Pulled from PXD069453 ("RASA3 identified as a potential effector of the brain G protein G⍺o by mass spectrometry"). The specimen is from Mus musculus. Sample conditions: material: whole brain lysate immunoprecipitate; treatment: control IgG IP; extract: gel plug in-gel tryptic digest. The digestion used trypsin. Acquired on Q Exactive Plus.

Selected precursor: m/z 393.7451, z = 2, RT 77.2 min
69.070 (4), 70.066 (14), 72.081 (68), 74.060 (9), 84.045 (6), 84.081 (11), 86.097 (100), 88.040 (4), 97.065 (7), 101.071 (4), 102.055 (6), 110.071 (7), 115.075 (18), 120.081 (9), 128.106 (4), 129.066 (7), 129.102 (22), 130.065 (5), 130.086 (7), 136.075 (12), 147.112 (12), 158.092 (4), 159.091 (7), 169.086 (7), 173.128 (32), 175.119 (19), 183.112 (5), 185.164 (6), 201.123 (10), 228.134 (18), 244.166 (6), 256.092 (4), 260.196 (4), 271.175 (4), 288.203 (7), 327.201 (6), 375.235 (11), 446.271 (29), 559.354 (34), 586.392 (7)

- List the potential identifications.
  AGVLASLR - 98%

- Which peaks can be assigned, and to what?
  immonium V (72.081), immonium L/I (86.097), a2 (101.071), b2 (129.066), y1-NH3 (158.092), SL-CO internal (173.128), y1 (175.119), SL-H2O internal (183.112), SL internal (201.123), b3 (228.134), y2-NH3 (271.175), y2 (288.203), y3 (375.235), y4 (446.271), y5 (559.354)

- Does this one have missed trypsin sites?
  None.

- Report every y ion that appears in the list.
  y1, y2, y3, y4 and y5.

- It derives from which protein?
  Spectrin beta chain (Sptbn4, Q8VIE5), residues 1574 to 1581.